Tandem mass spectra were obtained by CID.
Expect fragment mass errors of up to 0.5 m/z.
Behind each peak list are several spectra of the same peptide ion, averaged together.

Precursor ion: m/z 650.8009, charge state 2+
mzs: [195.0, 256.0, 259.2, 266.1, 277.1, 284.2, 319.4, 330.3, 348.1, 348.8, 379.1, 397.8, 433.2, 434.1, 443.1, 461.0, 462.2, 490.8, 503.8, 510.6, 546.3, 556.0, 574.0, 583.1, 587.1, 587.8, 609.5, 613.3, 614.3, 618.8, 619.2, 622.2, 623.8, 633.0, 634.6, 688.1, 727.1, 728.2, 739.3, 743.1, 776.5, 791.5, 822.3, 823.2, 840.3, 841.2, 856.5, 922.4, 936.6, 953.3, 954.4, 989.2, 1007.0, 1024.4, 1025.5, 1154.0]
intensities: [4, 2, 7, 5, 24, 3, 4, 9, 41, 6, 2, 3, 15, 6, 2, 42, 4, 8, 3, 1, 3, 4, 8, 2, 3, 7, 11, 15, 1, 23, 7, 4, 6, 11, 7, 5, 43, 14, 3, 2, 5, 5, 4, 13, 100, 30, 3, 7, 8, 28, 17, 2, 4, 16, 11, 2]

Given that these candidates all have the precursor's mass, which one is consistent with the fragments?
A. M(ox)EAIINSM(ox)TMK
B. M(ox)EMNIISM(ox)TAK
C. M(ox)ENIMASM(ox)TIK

Answer A: M(ox)EAIINSM(ox)TMK.

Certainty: 90%
Competing matches: M(ox)EAIINSMTM(ox)K (prob. 5%)
Fragment ions for the leading candidate: 277.1 b2 | 348.1 b3 | 379.1 y3 | 433.2 a4 | 443.1 b4-H2O | 461.0 b4 | 574.0 b5 | 613.3 y5 | 614.3 y5 M+1 | 688.1 b6 | 727.1 y6 | 728.2 y6 M+1 | 822.3 y7-H2O | 823.2 y7-NH3 | 840.3 y7 | 841.2 y7 M+1 | 922.4 b8 | 953.3 y8 | 954.4 y8 M+1 | 1024.4 y9 | 1025.5 y9 M+1